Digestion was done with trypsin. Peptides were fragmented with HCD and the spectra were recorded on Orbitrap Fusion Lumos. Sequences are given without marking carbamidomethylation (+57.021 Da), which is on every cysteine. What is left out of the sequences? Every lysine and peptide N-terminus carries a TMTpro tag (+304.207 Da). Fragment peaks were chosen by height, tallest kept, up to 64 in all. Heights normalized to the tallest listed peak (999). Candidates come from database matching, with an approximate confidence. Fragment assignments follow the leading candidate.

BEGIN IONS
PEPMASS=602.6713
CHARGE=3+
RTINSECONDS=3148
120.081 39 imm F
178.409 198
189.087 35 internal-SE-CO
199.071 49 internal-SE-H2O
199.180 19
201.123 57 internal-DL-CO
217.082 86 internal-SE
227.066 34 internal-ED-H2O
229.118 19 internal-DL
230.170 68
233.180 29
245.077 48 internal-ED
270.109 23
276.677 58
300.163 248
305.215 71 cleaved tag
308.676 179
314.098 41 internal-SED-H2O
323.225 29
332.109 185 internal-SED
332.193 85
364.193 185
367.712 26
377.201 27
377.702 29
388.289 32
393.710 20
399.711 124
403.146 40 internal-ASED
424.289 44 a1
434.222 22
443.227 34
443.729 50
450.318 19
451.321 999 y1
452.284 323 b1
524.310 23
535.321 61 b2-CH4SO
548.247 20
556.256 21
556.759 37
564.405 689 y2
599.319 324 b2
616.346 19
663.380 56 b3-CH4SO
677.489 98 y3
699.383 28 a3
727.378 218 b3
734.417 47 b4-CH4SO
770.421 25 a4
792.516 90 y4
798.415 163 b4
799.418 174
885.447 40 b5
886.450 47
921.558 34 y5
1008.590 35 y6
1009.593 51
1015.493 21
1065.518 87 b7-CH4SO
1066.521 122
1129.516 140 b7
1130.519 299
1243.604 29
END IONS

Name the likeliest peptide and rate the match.
FM(ox)QASEDLLK
How sure: confident

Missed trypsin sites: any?
None were missed.

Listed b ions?
b1, b2, b3, b4, b5 and b7.

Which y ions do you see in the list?
y1, y2, y3, y4, y5 and y6.

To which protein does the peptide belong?
Nucleoside diphosphate kinase A (NME1, P15531), residues 40 to 49 (not unique: other genes encoding it, 1).